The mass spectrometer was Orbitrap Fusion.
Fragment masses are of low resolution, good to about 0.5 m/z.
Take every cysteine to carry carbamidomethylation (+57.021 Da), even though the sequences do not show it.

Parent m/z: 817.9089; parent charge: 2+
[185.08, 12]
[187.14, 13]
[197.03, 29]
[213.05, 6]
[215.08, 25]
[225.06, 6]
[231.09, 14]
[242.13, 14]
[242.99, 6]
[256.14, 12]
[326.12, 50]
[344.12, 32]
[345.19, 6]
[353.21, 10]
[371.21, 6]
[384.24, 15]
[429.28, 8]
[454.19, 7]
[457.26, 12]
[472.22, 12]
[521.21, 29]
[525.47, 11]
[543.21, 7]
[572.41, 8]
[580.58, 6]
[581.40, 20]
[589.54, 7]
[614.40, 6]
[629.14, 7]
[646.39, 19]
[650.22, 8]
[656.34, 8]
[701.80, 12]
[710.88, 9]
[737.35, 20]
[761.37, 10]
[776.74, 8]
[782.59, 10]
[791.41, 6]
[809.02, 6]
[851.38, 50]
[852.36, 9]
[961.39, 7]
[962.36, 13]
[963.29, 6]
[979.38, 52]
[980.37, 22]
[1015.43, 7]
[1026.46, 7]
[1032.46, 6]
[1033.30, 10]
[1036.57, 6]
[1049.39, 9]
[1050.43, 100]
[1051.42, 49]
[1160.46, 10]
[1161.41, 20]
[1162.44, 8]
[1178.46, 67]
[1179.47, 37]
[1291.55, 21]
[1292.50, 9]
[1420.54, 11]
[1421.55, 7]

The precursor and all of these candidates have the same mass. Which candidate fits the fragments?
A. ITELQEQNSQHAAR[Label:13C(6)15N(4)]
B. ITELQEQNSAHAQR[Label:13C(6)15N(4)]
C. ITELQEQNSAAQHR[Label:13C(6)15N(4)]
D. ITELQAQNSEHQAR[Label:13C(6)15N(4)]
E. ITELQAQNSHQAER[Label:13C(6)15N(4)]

D
Number of matched b and y ions: 14 for A, 15 for B, 14 for C, 21 for D and 18 for E.

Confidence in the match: 99%
Ion assignments: y9+ 1050.43 | y10+ 1178.46 | y8+ 979.38 | b3-H2O+ 326.12 | y7+ 851.38 | y9+ isotope 1051.42 | y10+ isotope 1179.47 | b3+ 344.12 | b2-H2O+ 197.03 | y4+ 521.21 | b2+ 215.08 | y8+ isotope 980.37 | y11+ 1291.55 | y10-NH3+ 1161.41 | y6+ 737.35 | y11++ 646.39 | y3+ 384.24 | y8-NH3+ 962.36 | a2+ 187.14 | y2+ 256.14 | b4+ 457.26 | y1+ 185.08 | y12-H2O++ 701.80 | y12+ 1420.54 | y10-H2O+ 1160.46 | y13++ 761.37 | y12++ 710.88 | y11+ isotope 1292.50 | y7+ isotope 852.36 | y10-NH3+ isotope 1162.44 | y5+ 650.22 | b6+ 656.34 | a4+ 429.28 | y8-H2O+ 961.39 | y12+ isotope 1421.55 | y9-H2O+ 1032.46 | parent-H2O++ 809.02 | y8-NH3+ isotope 963.29